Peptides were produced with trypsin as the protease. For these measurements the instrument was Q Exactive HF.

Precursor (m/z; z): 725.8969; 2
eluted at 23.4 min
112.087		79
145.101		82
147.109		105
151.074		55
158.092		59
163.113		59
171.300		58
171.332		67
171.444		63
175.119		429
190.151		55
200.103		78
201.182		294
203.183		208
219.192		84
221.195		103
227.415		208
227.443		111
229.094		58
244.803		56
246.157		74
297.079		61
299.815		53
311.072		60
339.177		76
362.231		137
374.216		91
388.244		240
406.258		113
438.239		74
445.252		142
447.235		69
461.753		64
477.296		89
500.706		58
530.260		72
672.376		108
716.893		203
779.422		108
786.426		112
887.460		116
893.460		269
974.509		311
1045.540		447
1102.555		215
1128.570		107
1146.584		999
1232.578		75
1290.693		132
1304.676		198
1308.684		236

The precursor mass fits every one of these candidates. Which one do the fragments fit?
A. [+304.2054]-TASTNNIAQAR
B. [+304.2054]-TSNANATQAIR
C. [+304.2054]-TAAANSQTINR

Final answer: A, [+304.2054]-TASTNNIAQAR. Ion types: b and y; matched: 13 for A, 3 for B and 5 for C.

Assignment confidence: 99%
Assigned peaks:
* 175.119 = y1
* 246.157 = y2
* 374.216 = y3
* 445.252 = y4
* 672.376 = y6
* 786.426 = y7
* 887.460 = y8
* 974.509 = y9
* 1045.540 = y10
* 406.258 = b1
* 477.296 = b2
* 779.422 = b5
* 893.460 = b6
* 158.092 = y1-NH3
* 716.893 = precursor-H2O(2+)
* 112.087 = imm R-NH3